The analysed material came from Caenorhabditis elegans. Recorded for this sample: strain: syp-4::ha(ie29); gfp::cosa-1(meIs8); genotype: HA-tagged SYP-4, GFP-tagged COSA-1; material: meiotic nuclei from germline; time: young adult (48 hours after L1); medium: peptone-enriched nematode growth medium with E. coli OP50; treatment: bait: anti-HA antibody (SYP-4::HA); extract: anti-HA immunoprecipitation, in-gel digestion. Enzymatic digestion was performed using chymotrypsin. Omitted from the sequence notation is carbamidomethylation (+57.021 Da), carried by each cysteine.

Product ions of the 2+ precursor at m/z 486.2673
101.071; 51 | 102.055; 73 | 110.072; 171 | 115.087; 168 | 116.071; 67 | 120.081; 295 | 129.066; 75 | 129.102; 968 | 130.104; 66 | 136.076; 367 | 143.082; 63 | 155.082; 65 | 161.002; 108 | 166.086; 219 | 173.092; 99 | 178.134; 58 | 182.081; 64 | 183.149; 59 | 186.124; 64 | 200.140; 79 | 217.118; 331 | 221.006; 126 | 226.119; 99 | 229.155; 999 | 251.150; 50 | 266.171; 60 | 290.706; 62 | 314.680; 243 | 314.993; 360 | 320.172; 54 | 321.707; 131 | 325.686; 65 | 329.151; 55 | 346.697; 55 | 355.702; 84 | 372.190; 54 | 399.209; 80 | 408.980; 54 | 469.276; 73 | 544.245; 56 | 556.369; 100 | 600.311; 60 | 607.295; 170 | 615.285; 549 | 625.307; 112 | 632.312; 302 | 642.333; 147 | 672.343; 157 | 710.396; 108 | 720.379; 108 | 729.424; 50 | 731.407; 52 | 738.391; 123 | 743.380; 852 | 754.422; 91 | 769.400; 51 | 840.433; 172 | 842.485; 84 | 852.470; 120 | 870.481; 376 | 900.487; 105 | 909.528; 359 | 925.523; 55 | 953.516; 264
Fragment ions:
229.155,y2+
743.380,b8+
615.285,b7+
840.433,b9+
900.487,y9+
399.209,b5+
129.066,b2+
372.190,b8++
101.071,a2+
729.424,y6+
Candidate: AGGGRTDKPL 0.99
Modifications: none
Monoisotopic mass: 970.5196 Da
Mass error: +0.5 ppm
Backbone bonds with an ion: 7 of 9
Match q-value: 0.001
Source protein: Large ribosomal subunit protein uL2 (rpl-8, Q9XVF7)
Taxon: Caenorhabditis elegans
Observed mass: 970.520 Da